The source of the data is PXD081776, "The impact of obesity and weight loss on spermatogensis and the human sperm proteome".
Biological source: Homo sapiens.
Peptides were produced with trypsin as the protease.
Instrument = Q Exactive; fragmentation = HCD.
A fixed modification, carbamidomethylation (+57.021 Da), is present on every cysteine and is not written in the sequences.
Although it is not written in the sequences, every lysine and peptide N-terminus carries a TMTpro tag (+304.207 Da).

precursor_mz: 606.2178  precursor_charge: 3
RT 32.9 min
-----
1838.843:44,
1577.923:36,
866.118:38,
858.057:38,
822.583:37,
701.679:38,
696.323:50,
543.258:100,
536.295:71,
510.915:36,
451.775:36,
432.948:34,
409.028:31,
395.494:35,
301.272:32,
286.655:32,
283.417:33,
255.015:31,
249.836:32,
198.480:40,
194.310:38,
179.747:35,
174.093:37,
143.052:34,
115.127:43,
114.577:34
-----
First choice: SSGCCCCGGGS[Phospho]QR (fairly high)
PTMs: phosphorylation on S11; Monoisotopic mass: 1815.6483 Da; Matched intensity: 21%; Bonds covered: 2 of 12; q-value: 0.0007; Source protein: Cysteine-rich C-terminal protein 1 (CRCT1, Q9UGL9); Location: 72-84; Neutral mass: 1815.632 Da
Peaks accounted for:
| m/z | ion |
|---|---|
| 536.295 | b3 |
| 543.258 | y6-H3PO4 |
| 696.323 | b4 |